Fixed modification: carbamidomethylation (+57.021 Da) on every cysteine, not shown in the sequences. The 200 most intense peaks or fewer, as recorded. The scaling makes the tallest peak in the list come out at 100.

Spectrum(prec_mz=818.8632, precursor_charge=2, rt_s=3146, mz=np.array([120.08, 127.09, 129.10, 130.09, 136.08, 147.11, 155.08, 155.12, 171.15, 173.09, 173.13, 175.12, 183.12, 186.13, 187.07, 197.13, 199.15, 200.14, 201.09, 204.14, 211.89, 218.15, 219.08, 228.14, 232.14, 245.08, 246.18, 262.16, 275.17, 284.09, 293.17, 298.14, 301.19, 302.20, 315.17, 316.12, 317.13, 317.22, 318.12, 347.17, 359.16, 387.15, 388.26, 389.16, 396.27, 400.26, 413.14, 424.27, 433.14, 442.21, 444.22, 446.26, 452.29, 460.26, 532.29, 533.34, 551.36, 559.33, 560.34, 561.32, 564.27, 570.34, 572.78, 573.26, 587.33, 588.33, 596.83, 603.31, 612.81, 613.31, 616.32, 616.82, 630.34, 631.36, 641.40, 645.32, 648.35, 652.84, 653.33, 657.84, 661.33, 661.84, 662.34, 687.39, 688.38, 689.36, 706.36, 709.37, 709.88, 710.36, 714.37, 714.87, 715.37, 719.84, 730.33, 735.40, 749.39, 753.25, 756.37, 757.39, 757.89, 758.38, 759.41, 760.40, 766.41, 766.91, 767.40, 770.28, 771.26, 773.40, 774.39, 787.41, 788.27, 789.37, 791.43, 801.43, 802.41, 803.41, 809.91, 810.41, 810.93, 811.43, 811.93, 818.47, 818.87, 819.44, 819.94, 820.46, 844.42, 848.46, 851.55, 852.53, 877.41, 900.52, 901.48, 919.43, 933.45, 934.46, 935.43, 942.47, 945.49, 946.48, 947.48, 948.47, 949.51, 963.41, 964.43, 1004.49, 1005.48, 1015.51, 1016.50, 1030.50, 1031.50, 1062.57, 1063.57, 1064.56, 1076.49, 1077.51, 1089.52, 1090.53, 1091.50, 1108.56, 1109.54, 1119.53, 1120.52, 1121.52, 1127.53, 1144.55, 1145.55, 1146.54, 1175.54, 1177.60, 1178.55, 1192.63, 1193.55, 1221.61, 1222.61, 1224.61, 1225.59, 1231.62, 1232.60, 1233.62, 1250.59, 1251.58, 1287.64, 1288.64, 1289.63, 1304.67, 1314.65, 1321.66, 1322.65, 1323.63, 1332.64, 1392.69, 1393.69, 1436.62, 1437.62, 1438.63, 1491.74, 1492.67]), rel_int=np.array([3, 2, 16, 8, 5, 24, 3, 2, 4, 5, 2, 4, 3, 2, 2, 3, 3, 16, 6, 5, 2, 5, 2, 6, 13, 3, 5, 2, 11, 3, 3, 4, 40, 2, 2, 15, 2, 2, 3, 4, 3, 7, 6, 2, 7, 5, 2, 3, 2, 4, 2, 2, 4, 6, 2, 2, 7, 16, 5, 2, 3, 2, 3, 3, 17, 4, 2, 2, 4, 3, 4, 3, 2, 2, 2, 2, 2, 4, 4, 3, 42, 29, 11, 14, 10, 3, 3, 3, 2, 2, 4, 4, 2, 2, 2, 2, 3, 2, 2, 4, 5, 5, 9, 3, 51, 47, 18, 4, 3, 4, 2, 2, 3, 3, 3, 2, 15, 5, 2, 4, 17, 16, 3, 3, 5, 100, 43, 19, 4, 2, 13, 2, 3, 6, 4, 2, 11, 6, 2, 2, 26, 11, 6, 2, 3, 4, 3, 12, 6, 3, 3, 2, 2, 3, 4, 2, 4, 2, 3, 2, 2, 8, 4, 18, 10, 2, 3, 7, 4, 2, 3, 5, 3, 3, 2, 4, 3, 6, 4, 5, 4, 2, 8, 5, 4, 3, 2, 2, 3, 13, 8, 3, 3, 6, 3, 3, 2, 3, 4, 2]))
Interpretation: AEDAMDAMDGAVLDGR, probability 0.99
Molecular formula: C64H105N19O27S2; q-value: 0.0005; Neutral mass: 1635.712 Da; Specificity: one end was not made by the enzyme
Annotation:
y1: 175.12
y2: 232.14
y3: 347.17
y4: 460.26
y5: 559.33
y7: 687.39
y8: 802.41
y9: 933.45
y10: 1004.49
y11: 1119.53
y12: 1250.59
y14: 1436.62
b2: 201.09
b3: 316.12
b4: 387.15
a2: 173.09
a4: 359.16
prec++: 818.87
y5 isotope: 560.34
y8 isotope: 803.41
y9 isotope: 934.46
y14 isotope: 1437.62
y14 2nd isotope: 1438.63

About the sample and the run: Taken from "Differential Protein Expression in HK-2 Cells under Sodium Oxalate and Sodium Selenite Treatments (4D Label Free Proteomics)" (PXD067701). The sample was obtained from Homo sapiens. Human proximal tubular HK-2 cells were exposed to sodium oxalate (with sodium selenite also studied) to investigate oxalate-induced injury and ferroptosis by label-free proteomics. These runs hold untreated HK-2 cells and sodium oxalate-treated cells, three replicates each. Conditions of this sample: strain: HK-2; material: cells. The digestion used trypsin. Data were collected with HCD fragmentation on Q Exactive.